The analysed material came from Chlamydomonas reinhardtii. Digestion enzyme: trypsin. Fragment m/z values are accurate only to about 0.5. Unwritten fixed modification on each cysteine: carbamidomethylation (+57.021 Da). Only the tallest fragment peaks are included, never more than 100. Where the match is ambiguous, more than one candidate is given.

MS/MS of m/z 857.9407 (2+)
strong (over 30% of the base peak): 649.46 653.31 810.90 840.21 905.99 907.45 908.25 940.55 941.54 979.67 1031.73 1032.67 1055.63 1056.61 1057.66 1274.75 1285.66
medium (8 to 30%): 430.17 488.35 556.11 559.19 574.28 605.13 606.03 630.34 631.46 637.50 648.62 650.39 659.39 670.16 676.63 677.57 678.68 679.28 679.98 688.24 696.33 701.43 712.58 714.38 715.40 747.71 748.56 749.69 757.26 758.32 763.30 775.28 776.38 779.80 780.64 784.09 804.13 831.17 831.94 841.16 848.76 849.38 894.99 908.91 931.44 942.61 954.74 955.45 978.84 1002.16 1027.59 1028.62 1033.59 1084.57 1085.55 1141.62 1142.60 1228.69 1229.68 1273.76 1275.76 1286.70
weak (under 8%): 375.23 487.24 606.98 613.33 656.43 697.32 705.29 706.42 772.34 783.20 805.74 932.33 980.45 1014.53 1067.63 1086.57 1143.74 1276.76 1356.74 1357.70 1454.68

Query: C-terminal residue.
Arginine, i.e. R.

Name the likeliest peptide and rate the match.
DTAAAGSGGSPAAAAALLSR - 0.99

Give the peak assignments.
375.23 = y3, 488.35 = y4, 559.19 = y5, 630.34 = y6, 701.43 = y7, 772.34 = y8, 940.55 = y10, 1027.59 = y11, 1084.57 = y12, 1141.62 = y13, 1228.69 = y14, 1285.66 = y15, 1356.74 = y16, 714.38 = y17++, 430.17 = b5, 487.24 = b6, 574.28 = b7, 631.46 = b8, 688.24 = b9, 775.28 = b10, 1014.53 = b13, 1085.55 = b14, 556.11 = b7-H2O, 757.26 = b10-H2O, 670.16 = b9-H2O or y16-H2O++, 758.32 = b10-H2O M+1, 776.38 = b10 M+1, 1028.62 = y11 M+1, 1086.57 = b14 M+1, 1229.68 = y14 M+1, 1286.70 = y15 M+1, 1357.70 = y16 M+1

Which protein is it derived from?
Nucleoporin Nup133/Nup155-like N-terminal domain-containing protein (CHLRE_12g521750v5, A0A2K3D472), residues 683 to 702.